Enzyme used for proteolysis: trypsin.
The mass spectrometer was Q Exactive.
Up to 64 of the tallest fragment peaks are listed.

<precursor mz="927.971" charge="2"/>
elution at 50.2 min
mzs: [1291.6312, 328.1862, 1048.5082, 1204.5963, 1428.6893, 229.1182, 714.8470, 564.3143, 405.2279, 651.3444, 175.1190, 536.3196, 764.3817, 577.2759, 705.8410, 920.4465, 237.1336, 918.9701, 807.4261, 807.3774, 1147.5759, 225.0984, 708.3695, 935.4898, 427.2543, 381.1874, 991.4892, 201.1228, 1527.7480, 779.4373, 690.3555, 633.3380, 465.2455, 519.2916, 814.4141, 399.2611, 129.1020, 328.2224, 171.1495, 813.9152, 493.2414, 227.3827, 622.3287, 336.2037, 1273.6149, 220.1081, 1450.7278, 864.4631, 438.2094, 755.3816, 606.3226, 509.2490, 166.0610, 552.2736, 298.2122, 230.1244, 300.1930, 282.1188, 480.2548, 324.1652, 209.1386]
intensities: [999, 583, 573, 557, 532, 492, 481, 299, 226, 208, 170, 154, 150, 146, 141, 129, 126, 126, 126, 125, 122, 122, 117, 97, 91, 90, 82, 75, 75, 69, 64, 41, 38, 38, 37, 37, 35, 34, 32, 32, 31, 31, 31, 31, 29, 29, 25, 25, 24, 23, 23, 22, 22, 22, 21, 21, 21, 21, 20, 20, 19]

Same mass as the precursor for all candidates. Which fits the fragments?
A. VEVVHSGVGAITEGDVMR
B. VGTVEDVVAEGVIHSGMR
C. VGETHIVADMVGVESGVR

A: VEVVHSGVGAITEGDVMR. The matched b and y ions number 23 for A, 2 for B and 3 for C.

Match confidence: 0.99
Matched peaks:
y1+	175.12
a2+	201.12
int VH-CO	209.14
int HS	225.10
b2+	229.12
b2+ isotope	230.12
int VH	237.13
int HSG	282.12
a3+	300.19
int VHS	324.17
b3+	328.19
int VVH	336.20
int VHSG	381.19
a4+	399.26
y3+	405.23
b4+	427.25
int EVVH	465.25
a5+	536.32
b5+	564.31
y5+	577.28
b6-H2O+	633.34
b6+	651.34
b7-H2O+	690.36
y14-H2O++	705.84
b7+	708.37
y14++	714.85
y15-H2O++	755.38
y15++	764.38
y16++	813.92
y16++ isotope	814.41
b9+	864.46
p-H2O++	918.97
y8+	920.45
b10+	935.49
y9+	991.49
y10+	1048.51
y11+	1147.58
y12+	1204.60
y13-H2O+	1273.61
y13+	1291.63
y14+	1428.69
b15+	1450.73
y15+	1527.75